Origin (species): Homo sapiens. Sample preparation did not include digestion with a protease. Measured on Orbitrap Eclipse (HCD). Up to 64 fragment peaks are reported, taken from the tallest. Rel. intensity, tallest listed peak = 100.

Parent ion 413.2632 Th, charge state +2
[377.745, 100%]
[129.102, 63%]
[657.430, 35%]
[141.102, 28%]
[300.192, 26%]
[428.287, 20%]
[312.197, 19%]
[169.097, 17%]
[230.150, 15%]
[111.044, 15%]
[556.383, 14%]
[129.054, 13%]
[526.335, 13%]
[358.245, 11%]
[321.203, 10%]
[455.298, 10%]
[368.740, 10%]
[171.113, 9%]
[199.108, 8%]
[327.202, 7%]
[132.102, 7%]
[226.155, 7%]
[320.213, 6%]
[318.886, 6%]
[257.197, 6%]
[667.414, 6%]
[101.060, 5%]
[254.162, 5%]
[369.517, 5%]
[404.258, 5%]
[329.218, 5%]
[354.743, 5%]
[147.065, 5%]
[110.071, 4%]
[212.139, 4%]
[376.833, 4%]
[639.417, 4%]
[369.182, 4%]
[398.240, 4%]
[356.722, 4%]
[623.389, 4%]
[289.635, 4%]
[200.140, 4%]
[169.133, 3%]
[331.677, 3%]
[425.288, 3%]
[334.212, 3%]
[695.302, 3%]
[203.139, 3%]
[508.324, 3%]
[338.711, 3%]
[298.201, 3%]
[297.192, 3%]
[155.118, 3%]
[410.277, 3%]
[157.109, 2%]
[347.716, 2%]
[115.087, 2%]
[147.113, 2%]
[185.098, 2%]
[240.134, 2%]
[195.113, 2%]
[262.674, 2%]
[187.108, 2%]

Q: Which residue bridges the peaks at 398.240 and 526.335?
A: With a residue mass of 128.095, lysine (K) matches the gap of 128.095.

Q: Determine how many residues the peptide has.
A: Its length is 8 residues.

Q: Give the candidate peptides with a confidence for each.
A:
  APTKKPAL	very high

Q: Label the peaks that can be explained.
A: 132.102 [y1+]; 141.102 [a2+]; 169.097 [b2+]; 171.113 [PT-CO internal]; 199.108 [PT internal]; 203.139 [y2+]; 212.139 [TK-H2O internal]; 226.155 [KP internal]; 230.150 [TK internal]; 257.197 [KK internal]; 297.192 [KPA internal]; 300.192 [y3+]; 312.197 [b6++]; 320.213 [y6-H2O++]; 327.202 [PTK internal]; 329.218 [y6++]; 338.711 [b7-H2O++]; 347.716 [b7++]; 358.245 [TKK internal]; 368.740 [y7-H2O++]; 377.745 [y7++]; 398.240 [b4+]; 404.258 [prec-H2O++]; 410.277 [y4-H2O+]; 425.288 [KKPA internal]; 428.287 [y4+]; 455.298 [PTKK internal]; 508.324 [b5-H2O+]; 526.335 [b5+]; 556.383 [y5+]; 623.389 [b6+]; 639.417 [y6-H2O+]; 657.430 [y6+]

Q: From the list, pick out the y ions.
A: y1, y2, y3, y4, y5, y6 and y7.

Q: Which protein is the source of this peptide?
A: Inactive serine protease PAMR1 (PAMR1, Q6UXH9), residues 387 to 394.

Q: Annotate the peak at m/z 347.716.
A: That's b7++ at m/z 347.716, in other words the first 7 residues (APTKKPA), charge 2+.

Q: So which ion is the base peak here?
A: It is y7++ at m/z 377.745: the last 7 residues (PTKKPAL), charge 2+.